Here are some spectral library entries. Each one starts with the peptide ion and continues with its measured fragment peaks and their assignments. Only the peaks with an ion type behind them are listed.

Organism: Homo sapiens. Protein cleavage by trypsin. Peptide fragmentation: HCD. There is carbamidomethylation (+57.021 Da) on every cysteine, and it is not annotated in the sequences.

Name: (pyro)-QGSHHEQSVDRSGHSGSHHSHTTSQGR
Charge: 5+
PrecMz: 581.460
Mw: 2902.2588
msms:
  - {mz: 873.417, intensity: 11, ion: "y8"}
  - {mz: 856.334, intensity: 10, ion: "b8-18"}
  - {mz: 830.371, intensity: 24, ion: "y16(2+)"}
  - {mz: 786.387, intensity: 13, ion: "y7"}
  - {mz: 706.326, intensity: 11, ion: "y20(3+)"}
  - {mz: 689.814, intensity: 35, ion: "y13(2+)"}
  - {mz: 659.255, intensity: 13, ion: "b6"}
  - {mz: 649.327, intensity: 31, ion: "y6"}
  - {mz: 646.298, intensity: 12, ion: "y12(2+)"}
  - {mz: 644.293, intensity: 26, ion: "y18(3+)"}
  - {mz: 578.655, intensity: 37, ion: "prec-17(5+) M+3"}
  - {mz: 578.457, intensity: 100, ion: "prec-17(5+) M+2"}
  - {mz: 578.256, intensity: 97, ion: "prec-17(5+) M+1"}
  - {mz: 578.056, intensity: 78, ion: "prec-17(5+)"}
  - {mz: 577.858, intensity: 39, ion: "prec-18(5+)"}
  - {mz: 553.916, intensity: 42, ion: "y16(3+)"}
  - {mz: 548.279, intensity: 25, ion: "y5"}
  - {mz: 530.210, intensity: 15, ion: "b5"}
  - {mz: 505.741, intensity: 14, ion: "y9(2+)"}
  - {mz: 447.232, intensity: 11, ion: "y4"}
  - {mz: 437.675, intensity: 23, ion: "b8(2+)"}
  - {mz: 437.212, intensity: 15, ion: "y8(2+)"}
  - {mz: 428.670, intensity: 34, ion: "b8-18(2+)"}
  - {mz: 394.159, intensity: 46, ion: "b7(2+)"}
  - {mz: 393.697, intensity: 11, ion: "y7(2+)"}
  - {mz: 110.072, intensity: 83, ion: "H immonium"}
Conf.: almost certain, 99%

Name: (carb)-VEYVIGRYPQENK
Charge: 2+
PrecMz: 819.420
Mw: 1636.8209
msms:
  - {mz: 1349.679, intensity: 21, ion: "y11-17"}
  - {mz: 1203.646, intensity: 26, ion: "y10"}
  - {mz: 1104.578, intensity: 54, ion: "y9"}
  - {mz: 1087.551, intensity: 9, ion: "y9-17"}
  - {mz: 1024.529, intensity: 5, ion: "b8 M+1"}
  - {mz: 1023.520, intensity: 5, ion: "b8"}
  - {mz: 991.489, intensity: 44, ion: "y8"}
  - {mz: 974.475, intensity: 10, ion: "y8-17"}
  - {mz: 778.368, intensity: 9, ion: "y6"}
  - {mz: 615.312, intensity: 10, ion: "y5"}
  - {mz: 534.256, intensity: 9, ion: "b4"}
  - {mz: 435.187, intensity: 57, ion: "b3"}
  - {mz: 372.190, intensity: 7, ion: "y3-18"}
  - {mz: 355.162, intensity: 6, ion: "internal PQE"}
  - {mz: 293.112, intensity: 8, ion: "internal EY"}
  - {mz: 272.124, intensity: 100, ion: "b2"}
  - {mz: 261.156, intensity: 24, ion: "y2"}
  - {mz: 244.128, intensity: 9, ion: "a2"}
  - {mz: 226.119, intensity: 50, ion: "internal PQ"}
  - {mz: 147.113, intensity: 36, ion: "y1"}
  - {mz: 143.082, intensity: 68, ion: "b1"}
  - {mz: 136.076, intensity: 59, ion: "Y immonium"}
  - {mz: 130.086, intensity: 23, ion: "y1-17"}
  - {mz: 129.103, intensity: 85, ion: "y1-18"}
  - {mz: 115.087, intensity: 43, ion: "a1"}
Conf.: almost certain, 99%

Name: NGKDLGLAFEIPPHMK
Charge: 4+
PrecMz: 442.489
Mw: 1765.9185
msms:
  - {mz: 851.446, intensity: 7, ion: "y7"}
  - {mz: 769.430, intensity: 14, ion: "b8"}
  - {mz: 722.403, intensity: 15, ion: "y6"}
  - {mz: 698.384, intensity: 14, ion: "b7"}
  - {mz: 681.358, intensity: 4, ion: "b7-17"}
  - {mz: 609.320, intensity: 100, ion: "y5"}
  - {mz: 585.301, intensity: 31, ion: "b6"}
  - {mz: 568.277, intensity: 9, ion: "b6-17"}
  - {mz: 567.292, intensity: 3, ion: "b6-18"}
  - {mz: 512.268, intensity: 25, ion: "y4"}
  - {mz: 511.253, intensity: 3, ion: "b5-17"}
  - {mz: 463.217, intensity: 5, ion: "internal PPHM"}
  - {mz: 417.219, intensity: 4, ion: "y7-18(2+)"}
  - {mz: 415.213, intensity: 19, ion: "y3"}
  - {mz: 398.167, intensity: 8, ion: "b4-17"}
  - {mz: 361.705, intensity: 3, ion: "y6(2+)"}
  - {mz: 348.157, intensity: 16, ion: "internal AFE"}
  - {mz: 332.174, intensity: 4, ion: "internal PPH"}
  - {mz: 305.164, intensity: 27, ion: "y5(2+)"}
  - {mz: 286.141, intensity: 5, ion: "internal DLG"}
  - {mz: 283.141, intensity: 4, ion: "b3-17"}
  - {mz: 278.155, intensity: 4, ion: "y2"}
  - {mz: 277.119, intensity: 39, ion: "internal FE"}
  - {mz: 269.108, intensity: 8, ion: "internal HM"}
  - {mz: 249.125, intensity: 24, ion: "internal FE-28"}
  - {mz: 243.135, intensity: 4, ion: "internal EI"}
  - {mz: 242.151, intensity: 8, ion: "internal GLA"}
  - {mz: 235.120, intensity: 13, ion: "internal PH"}
  - {mz: 229.120, intensity: 3, ion: "internal DL"}
  - {mz: 225.124, intensity: 5, ion: "internal EI-18"}
  - {mz: 219.114, intensity: 25, ion: "internal AF"}
  - {mz: 215.140, intensity: 19, ion: "internal EI-28"}
  - {mz: 211.145, intensity: 4, ion: "internal IP"}
  - {mz: 191.119, intensity: 38, ion: "internal AF-28"}
  - {mz: 183.150, intensity: 7, ion: "internal IP-28"}
  - {mz: 147.114, intensity: 4, ion: "y1"}
  - {mz: 129.103, intensity: 11, ion: "y1-18"}
  - {mz: 120.081, intensity: 99, ion: "F immonium"}
  - {mz: 110.072, intensity: 14, ion: "H immonium"}
  - {mz: 102.056, intensity: 6, ion: "E immonium"}
Conf.: almost certain, 99%